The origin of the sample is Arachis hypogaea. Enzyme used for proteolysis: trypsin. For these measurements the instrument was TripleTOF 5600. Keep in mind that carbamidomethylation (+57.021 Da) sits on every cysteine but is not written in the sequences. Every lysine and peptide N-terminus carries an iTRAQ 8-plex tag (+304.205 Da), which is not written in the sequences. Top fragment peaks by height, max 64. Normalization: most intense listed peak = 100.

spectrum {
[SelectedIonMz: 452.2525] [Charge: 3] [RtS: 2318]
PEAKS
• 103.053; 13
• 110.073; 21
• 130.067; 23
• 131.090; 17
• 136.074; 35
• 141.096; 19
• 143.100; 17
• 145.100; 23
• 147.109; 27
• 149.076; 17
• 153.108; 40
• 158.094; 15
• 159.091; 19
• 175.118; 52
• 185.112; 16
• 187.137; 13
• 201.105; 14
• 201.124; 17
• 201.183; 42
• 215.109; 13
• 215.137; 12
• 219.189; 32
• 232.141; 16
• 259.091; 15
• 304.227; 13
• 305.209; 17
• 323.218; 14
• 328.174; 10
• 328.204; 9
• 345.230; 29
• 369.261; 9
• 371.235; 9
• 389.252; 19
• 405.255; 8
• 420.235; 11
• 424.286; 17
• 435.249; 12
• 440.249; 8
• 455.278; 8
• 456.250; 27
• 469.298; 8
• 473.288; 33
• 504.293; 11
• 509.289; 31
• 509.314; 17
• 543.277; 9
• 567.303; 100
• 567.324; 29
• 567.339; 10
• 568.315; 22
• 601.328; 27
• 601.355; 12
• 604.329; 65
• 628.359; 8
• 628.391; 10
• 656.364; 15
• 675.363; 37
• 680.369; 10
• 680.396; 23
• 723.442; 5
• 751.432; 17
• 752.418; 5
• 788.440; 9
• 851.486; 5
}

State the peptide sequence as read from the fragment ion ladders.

At charge 3+, a precursor m/z of 452.2525 gives a neutral mass of 1353.736 Da.

y ions, from the C-terminus, starting at water plus a proton (19.018):
y1 175.118: +156.100 = R
y2 232.141: +57.023 = G
y3 345.230: +113.089 = L/I
y4 473.288: +128.058 = Q
y5 604.329: +131.041 = M
y6 675.363: +71.034 = A
y7 788.440: +113.077 = L/I
The whole peptide (MH+) lies 566.30 above the last y ion, matching possibly D + F, or M + M, after taking off the terminal +304.21 (order not shown)

The b ions, taken from the N-terminus, build up from a proton (1.007):
b2 567.303: +566.296 = possibly D + F, or M + M, after taking off the terminal +304.21 (order not shown)
b3 680.396: +113.093 = L/I
b4 751.432: +71.036 = A

So far the sequence reads {566.296}LAMQLGR, with masses in place of the unread parts. L stands for leucine or isoleucine, which have the same mass.

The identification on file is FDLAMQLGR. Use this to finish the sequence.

The gap of 566.296 is [iTRAQ8plex]-FD, calculated 566.301.
Peptide mass: 1353.738 Da (calculated).

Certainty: near certain, 99%
Fragment assignments:
  175.118 y1
  232.141 y2
  345.230 y3
  473.288 y4
  604.329 y5
  675.363 y6
  788.440 y7
  567.303 b2
  680.396 b3
  751.432 b4
  158.094 y1-NH3
  328.204 y3-NH3
  456.250 y4-NH3
  424.286 a1
  723.442 a4